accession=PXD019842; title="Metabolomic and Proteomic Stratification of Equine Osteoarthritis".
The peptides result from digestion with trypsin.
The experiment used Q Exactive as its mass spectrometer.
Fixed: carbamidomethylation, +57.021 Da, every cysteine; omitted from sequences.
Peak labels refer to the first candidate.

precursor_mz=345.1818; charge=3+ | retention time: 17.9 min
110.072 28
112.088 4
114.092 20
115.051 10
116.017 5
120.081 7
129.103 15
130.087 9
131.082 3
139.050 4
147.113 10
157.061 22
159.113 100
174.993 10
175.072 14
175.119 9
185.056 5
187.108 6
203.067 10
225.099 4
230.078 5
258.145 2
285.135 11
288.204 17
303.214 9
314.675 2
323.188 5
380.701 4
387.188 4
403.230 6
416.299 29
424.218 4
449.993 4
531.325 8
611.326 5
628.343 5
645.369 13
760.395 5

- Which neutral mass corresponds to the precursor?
  1032.524 Da. Working: subtract the proton mass 1.00728 from the m/z, then multiply by 3.

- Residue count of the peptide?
  It has 9 residues.

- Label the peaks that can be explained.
  R-NH3 immonium	112.088
y1-H2O	129.103
y1-NH3	130.087
y1	147.113
a2	159.113
internal-SD-CO	175.072
internal-SD-H2O	185.056
b2	187.108
internal-SD	203.067
internal-DN	230.078
y2	303.214
y5-NH3++	314.675
y5++	323.188
y6++	380.701
y3	416.299
y7++	424.218
y4	531.325
y5-NH3	628.343
y5	645.369
y6	760.395

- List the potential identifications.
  {"SVSDNDIRK": 0.99}

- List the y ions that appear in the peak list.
  y1, y2, y3, y4, y5, y6 and y7.

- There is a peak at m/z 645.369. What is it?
  Identity of m/z 645.369: y5 - the last 5 residues (NDIRK), charge 1+.